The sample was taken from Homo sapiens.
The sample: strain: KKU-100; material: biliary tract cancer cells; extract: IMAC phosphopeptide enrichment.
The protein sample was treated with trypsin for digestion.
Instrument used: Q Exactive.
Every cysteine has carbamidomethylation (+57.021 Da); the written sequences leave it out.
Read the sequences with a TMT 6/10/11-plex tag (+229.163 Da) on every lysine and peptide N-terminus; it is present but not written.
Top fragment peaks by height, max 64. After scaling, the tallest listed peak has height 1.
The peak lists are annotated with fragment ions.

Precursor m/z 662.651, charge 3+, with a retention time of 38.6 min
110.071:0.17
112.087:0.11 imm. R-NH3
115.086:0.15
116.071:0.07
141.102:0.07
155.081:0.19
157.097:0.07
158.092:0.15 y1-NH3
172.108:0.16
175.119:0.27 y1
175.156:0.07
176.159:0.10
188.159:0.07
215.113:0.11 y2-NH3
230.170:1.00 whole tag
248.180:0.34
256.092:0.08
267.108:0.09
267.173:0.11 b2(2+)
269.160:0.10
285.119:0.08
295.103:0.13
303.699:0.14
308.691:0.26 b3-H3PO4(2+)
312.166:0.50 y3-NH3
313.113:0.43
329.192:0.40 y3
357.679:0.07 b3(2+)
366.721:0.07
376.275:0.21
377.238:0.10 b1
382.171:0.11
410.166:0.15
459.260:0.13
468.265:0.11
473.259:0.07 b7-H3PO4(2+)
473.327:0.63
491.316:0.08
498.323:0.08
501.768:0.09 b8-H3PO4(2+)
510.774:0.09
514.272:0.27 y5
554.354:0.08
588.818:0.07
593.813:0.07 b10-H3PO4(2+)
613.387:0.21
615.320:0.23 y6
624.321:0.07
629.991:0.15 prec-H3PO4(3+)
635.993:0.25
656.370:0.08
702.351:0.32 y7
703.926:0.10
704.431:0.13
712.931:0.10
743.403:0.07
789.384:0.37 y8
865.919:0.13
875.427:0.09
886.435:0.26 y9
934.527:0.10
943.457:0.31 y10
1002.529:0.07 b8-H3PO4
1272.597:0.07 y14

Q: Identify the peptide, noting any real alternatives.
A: FRT(ph)GSGQGPSSTGQPGR
How sure: strong

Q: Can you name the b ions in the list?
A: b1, b2 and b3.

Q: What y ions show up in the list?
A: y1, y3, y5, y6, y7, y8, y9, y10 and y14.

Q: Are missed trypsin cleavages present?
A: 1 in total, after R2.